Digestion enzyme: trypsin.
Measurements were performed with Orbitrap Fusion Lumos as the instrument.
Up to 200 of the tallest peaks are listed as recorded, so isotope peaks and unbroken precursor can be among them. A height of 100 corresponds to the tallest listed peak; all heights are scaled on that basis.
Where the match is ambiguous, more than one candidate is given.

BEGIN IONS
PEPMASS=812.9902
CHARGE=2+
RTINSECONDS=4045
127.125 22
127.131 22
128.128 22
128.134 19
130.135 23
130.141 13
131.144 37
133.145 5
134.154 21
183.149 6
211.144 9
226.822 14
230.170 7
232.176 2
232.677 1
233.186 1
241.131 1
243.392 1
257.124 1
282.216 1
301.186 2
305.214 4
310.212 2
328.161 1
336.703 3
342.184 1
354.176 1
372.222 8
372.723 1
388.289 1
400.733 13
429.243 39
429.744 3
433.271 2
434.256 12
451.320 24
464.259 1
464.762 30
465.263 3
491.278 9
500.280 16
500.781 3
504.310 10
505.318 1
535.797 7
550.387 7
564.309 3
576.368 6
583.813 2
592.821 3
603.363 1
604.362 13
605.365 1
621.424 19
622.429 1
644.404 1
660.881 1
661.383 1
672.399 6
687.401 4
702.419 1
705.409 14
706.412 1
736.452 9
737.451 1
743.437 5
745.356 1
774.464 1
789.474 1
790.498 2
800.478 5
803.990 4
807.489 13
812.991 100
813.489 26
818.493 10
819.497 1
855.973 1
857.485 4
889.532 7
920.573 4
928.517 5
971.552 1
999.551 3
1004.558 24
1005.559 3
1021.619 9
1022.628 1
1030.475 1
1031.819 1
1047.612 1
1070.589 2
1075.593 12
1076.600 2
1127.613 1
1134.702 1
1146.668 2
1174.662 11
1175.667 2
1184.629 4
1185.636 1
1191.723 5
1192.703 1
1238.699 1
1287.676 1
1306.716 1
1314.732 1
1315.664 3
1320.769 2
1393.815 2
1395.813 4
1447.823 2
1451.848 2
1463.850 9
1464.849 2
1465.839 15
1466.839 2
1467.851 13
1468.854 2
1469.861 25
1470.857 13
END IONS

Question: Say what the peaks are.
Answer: 451.320: y1 +K[TMTpro], 550.387: y2 +V, 621.424: y3 +A, 736.452: y4 +D, 807.489: y5 +A, 920.573: y6 +I, 1021.619: y7 +T, 1134.702: y8 +I, 1191.723: y9 +G, 434.256: b1 +[TMTpro]-E, 491.278: b2 +G, 604.362: b3 +I, 705.409: b4 +T, 818.493: b5 +I, 889.532: b6 +A, 1004.558: b7 +D, 1075.593: b8 +A, 1174.662: b9 +V, 789.474: y5-H2O, 687.401: b4-H2O, 800.478: b5-H2O, 576.368: a3, 790.498: a5, 1146.668: a9, 803.990: precursor-H2O^2, 812.991: precursor^2, 305.214: tag ion, 127.125: reporter ion, 127.131: reporter ion, 128.128: reporter ion, 128.134: reporter ion, 130.135: reporter ion, 130.141: reporter ion, 131.144: reporter ion, 133.145: reporter ion, 134.154: reporter ion, 605.365: b3 iso1, 622.429: y3 iso1, 706.412: b4 iso1, 737.451: y4 iso1, 813.489: precursor^2 iso1, 819.497: b5 iso1, 1005.559: b7 iso1, 1022.628: y7 iso1, 1076.600: b8 iso1, 1175.667: b9 iso1

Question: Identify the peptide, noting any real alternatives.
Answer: [TMTpro]-EGITIADAVK[TMTpro] (high, 99%)

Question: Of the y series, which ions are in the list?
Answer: y1, y2, y3, y4, y5, y6, y7, y8 and y9.

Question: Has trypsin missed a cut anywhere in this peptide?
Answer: None present.

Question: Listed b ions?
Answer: b1, b2, b3, b4, b5, b6, b7, b8 and b9.

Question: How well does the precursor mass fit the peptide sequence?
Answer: Against the calculated m/z of 812.9919, the error is -2.1 ppm.